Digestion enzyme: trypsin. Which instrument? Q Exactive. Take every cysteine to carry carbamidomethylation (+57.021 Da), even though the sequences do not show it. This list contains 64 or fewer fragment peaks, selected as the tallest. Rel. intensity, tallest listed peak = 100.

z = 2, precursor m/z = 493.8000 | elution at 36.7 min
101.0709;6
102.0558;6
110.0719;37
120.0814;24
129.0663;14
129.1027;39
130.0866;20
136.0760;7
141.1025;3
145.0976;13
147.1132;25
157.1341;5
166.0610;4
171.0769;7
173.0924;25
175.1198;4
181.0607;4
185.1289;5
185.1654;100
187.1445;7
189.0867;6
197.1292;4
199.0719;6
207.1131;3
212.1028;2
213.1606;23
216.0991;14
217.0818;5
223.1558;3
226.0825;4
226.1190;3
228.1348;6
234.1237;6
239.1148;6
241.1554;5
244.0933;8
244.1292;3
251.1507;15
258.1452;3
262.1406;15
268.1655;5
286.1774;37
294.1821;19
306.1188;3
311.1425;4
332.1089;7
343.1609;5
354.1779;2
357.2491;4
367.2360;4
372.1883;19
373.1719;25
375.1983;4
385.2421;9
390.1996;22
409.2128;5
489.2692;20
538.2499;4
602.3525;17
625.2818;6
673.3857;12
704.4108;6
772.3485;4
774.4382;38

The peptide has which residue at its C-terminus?
K = lysine.

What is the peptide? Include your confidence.
1) VITALVQDK (firm)

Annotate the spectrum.
185.1654 = a2 | 129.1027 = y1-H2O | 774.4382 = y7 | 286.1774 = int. ITA | 147.1132 = y1 | 173.0924 = int. TA | 373.1719 = y3-NH3 | 213.1606 = b2 | 390.1996 = y3 | 489.2692 = y4 | 130.0866 = y1-NH3 | 372.1883 = y3-H2O | 602.3525 = y5 | 262.1406 = y2 | 145.0976 = int. TA-CO | 673.3857 = y6 | 385.2421 = b4 | 244.0933 = int. QD | 101.0709 = immonium Q | 228.1348 = int. VQ | 343.1609 = int. VQD | 185.1289 = int. AL | 268.1655 = int. ITA-H2O | 157.1341 = int. AL-CO | 357.2491 = a4 | 367.2360 = b4-H2O | 244.1292 = y2-H2O
Probably mixed in: TNFSEDFK, charge 2, m/z 494.23; its peaks: 216.0991 = b2 | 294.1821 = y2 | 409.2128 = y3 | 538.2499 = y4 | 625.2818 = y5 | 772.3485 = y6